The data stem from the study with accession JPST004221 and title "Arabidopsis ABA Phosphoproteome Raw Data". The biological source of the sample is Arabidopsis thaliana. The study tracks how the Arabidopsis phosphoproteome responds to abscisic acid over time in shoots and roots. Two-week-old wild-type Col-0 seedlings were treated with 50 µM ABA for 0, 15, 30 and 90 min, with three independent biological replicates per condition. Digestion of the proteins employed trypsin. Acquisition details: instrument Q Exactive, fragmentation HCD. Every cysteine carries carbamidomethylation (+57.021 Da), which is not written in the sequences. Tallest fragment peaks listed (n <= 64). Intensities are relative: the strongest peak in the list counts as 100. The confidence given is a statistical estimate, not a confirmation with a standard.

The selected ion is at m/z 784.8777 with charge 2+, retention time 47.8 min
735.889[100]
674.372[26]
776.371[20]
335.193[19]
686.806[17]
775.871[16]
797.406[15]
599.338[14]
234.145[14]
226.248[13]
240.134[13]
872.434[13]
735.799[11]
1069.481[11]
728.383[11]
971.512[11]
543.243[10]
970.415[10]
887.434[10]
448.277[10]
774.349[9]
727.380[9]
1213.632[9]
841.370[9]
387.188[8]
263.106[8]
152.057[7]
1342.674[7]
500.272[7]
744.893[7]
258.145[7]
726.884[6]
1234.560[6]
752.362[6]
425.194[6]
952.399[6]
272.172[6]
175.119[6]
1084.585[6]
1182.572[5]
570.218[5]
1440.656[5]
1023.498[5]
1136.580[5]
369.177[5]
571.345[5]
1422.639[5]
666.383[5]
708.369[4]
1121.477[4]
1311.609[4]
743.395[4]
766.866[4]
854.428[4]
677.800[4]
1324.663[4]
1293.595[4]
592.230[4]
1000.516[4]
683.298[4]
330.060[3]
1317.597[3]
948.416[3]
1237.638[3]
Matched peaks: 234.145 -> y2; 335.193 -> y3; 448.277 -> y4; 674.372 -> y6; 841.370 -> y7; 970.415 -> y8; 1069.481 -> y9; 1182.572 -> y10; 1311.609 -> y11; 1440.656 -> y12; 258.145 -> b2; 387.188 -> b3; 500.272 -> b4; 599.338 -> b5; 728.383 -> b6; 1121.477 -> b9; 1234.560 -> b10; 1422.639 -> b12; 743.395 -> y7-H3PO4; 872.434 -> y8-H3PO4; 952.399 -> y8-H2O; 971.512 -> y9-H3PO4; 1084.585 -> y10-H3PO4; 1213.632 -> y11-H3PO4; 1293.595 -> y11-H2O; 1342.674 -> y12-H3PO4; 240.134 -> b2-H2O; 369.177 -> b3-H2O; 797.406 -> b7-H3PO4; 1023.498 -> b9-H3PO4; 1136.580 -> b10-H3PO4; 1237.638 -> b11-H3PO4; 1317.597 -> b11-H2O; 1324.663 -> b12-H3PO4; 571.345 -> a5; 735.889 -> parent-H3PO4^2+; 775.871 -> parent-H2O^2+; 776.371 -> parent-NH3^2+
Putative peptide: KEELVES[Phospho]PELTSK
Confidence: 0.99
Molecular formula: C64H110N15O28P
Error: +1.7 ppm
Matched intensity: 71%
Bond coverage: 11 of 12
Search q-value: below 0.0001
Measured neutral mass: 1567.741 Da